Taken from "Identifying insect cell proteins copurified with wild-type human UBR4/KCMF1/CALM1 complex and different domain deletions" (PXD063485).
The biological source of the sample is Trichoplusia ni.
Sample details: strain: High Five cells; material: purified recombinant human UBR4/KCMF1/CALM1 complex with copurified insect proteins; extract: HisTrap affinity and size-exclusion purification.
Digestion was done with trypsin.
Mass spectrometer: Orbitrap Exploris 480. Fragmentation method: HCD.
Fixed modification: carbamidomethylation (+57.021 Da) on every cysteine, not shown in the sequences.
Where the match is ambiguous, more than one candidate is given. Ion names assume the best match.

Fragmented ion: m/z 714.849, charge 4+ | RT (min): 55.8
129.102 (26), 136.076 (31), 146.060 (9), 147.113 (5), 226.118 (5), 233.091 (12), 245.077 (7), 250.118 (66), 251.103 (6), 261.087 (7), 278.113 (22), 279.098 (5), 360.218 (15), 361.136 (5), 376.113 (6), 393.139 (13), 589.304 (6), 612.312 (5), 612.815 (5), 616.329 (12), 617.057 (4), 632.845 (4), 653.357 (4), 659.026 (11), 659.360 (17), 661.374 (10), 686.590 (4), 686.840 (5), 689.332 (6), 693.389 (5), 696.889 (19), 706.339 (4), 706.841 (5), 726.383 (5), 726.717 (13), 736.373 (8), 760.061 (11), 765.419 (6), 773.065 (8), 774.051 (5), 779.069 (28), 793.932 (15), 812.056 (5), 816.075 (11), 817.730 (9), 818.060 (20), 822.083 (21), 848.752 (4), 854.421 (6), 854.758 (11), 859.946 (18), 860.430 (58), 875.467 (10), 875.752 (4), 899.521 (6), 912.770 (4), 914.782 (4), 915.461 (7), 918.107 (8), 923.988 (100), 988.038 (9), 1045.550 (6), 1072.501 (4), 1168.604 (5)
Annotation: y1-H2O 129.102, imm(Y) 136.076, y1 147.113, int(DE) 245.077, a2 250.118, int(YD-CO) 251.103, b2-NH3 261.087, b2 278.113, int(YD) 279.098, y5²⁺ 360.218, int(GTSD) 361.136, b3-NH3 376.113, b3 393.139, y16³⁺ 616.329, y17³⁺ 659.026, y17³⁺ 13C 659.360, y11²⁺ 661.374, y12²⁺ 696.889, y19³⁺ 726.383, y20³⁺ 760.061, y13²⁺ 765.419, y21³⁺ 779.069, y14²⁺ 793.932, y22³⁺ 822.083, y23³⁺ 860.430, y15²⁺ 875.467, y24³⁺ 914.782, y16²⁺ 923.988, y17²⁺ 988.038, y18²⁺ 1045.550
Peptide matches: {"NYDEGTSDKPYGHAFVAGIDRYPRK": 0.99}
Modifications: none
Chemical formula: C127H186N36O40
Intensity explained: 70%
Bond coverage: 16 of 24
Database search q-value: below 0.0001
Organism: Trichoplusia ni
Residues the ladder does not order: F15-D20, R21-R24